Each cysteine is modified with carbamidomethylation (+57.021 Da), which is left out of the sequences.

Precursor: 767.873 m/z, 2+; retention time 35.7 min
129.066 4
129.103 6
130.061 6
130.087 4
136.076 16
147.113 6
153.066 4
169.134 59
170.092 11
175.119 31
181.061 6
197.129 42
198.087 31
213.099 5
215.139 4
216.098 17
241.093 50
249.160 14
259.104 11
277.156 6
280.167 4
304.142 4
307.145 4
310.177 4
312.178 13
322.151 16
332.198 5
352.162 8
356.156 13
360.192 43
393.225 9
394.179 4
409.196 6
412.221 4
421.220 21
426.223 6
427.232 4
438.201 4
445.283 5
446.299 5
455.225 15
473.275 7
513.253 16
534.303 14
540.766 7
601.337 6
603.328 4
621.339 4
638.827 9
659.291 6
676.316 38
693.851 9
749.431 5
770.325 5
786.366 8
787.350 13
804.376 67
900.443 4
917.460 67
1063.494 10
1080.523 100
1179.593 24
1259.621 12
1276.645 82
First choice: (+43.01)-SQPVYIQYSNHR
Est. probability: 99%
Modified residues: carbamylation on the N-terminus
Theoretical neutral mass: 1533.7324 Da
Intensity explained: 78%
Source protein: Polypyrimidine tract-binding protein 3 (PTBP3, O95758)
Taxon: Homo sapiens
Peak labels: {"136.076": "Y immonium", "169.134": "internal-PV-CO", "175.119": "y1+", "197.129": "internal-PV", "241.093": "b2-H2O+", "249.160": "internal-YI-CO", "259.104": "b2+", "277.156": "internal-YI", "312.178": "y2+", "356.156": "b3+", "360.192": "internal-PVY", "394.179": "y6-NH3++", "409.196": "y3-NH3+", "426.223": "y3+", "427.232": "a4+", "438.201": "b4-NH3+", "455.225": "b4+", "473.275": "internal-PVYI", "513.253": "y4+", "540.766": "y8++", "601.337": "internal-PVYIQ", "638.827": "y10++", "659.291": "y5-NH3+", "676.316": "y5+", "693.851": "y11-H2O++", "786.366": "y6-H2O+", "787.350": "y6-NH3+", "804.376": "y6+", "917.460": "y7+", "1063.494": "y8-NH3+", "1080.523": "y8+", "1179.593": "y9+", "1259.621": "y10-NH3+", "1276.645": "y10+"}

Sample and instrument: The sample material stems from Homo sapiens. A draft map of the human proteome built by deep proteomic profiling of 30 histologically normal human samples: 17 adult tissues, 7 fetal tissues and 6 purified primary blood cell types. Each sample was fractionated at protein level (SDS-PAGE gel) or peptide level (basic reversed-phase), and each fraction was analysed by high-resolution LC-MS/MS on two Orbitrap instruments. Sample conditions: clinical group: histologically normal; time: adult; material: CD4+ T cells; extract: basic reversed-phase peptide fractionation; method: basic reversed-phase fractionation, LTQ Orbitrap Elite; fraction: 01. For digestion, trypsin was used. Fragmentation method: HCD.